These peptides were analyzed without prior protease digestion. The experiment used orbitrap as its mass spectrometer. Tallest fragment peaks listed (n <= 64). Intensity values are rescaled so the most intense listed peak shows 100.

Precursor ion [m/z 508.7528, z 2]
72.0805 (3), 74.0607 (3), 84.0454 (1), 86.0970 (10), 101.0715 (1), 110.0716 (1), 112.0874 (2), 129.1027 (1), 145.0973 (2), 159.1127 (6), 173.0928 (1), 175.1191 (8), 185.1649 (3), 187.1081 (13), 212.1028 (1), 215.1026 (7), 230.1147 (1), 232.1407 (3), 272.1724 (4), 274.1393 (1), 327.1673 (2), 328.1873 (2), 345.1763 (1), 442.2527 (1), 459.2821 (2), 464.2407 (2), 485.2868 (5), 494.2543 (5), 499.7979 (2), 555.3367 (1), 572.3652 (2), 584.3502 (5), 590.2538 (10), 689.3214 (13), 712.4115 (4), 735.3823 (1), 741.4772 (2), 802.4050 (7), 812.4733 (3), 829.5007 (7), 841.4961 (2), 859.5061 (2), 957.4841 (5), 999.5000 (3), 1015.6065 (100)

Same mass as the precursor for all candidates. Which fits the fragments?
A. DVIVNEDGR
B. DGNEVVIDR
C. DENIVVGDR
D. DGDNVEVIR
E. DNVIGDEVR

Candidate A: DVIVNEDGR. Number of matched b and y ions: 7 for A, 1 for B, 1 for C, 1 for D and 1 for E.

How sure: 99%
Fragment matches: 72.0805 imm(V); 84.0454 imm(E-H2O); 86.0970 imm(L/I); 112.0874 imm(R-NH3); 175.1191 y1; 187.1081 a2; 215.1026 b2; 232.1407 y2; 328.1873 b3; 590.2538 y5; 689.3214 y6; 802.4050 y7